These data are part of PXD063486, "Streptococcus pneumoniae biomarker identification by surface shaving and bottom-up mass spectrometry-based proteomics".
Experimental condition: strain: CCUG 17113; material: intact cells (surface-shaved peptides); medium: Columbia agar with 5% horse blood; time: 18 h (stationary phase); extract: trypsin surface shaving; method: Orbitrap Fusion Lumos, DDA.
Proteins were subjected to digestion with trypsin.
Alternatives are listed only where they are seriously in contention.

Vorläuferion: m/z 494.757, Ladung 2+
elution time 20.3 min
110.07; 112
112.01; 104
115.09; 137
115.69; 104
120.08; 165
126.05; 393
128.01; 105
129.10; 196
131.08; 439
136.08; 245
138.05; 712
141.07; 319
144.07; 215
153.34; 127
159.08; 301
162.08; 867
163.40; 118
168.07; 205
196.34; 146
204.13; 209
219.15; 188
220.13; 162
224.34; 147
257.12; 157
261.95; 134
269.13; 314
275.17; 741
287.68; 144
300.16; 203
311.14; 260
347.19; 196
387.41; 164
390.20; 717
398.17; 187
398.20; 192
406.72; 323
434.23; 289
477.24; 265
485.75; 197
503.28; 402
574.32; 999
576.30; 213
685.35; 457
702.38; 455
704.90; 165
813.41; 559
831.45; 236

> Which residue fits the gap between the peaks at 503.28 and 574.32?
The separation is 71.04, consistent with alanine (A) at residue mass 71.04.

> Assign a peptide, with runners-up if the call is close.
GTQQAIDAGK
Reliability: 99%
Could also be: none in contention

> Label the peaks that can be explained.
204.13 = y2 | 275.17 = y3 | 390.20 = y4 | 503.28 = y5 | 574.32 = y6 | 702.38 = y7 | 159.08 = b2 | 129.10 = y1-H2O | 685.35 = y7-NH3 | 813.41 = y8-NH3 | 406.72 = y8-H2O²⁺ | 141.07 = b2-H2O | 269.13 = b3-H2O | 398.17 = b4-NH3 | 131.08 = a2 | 485.75 = prec-H2O²⁺ | 257.12 = int. QQ | 300.16 = int. AID

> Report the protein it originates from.
2,3-bisphosphoglycerate-dependent phosphoglycerate mutase (gpmA, P0A3Y3), residues 32 to 41.

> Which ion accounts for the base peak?
m/z 574.32 corresponds to y6, i.e. the last 6 residues (AIDAGK), charge 1+.

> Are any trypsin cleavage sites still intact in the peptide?
There are none.

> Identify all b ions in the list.
b2.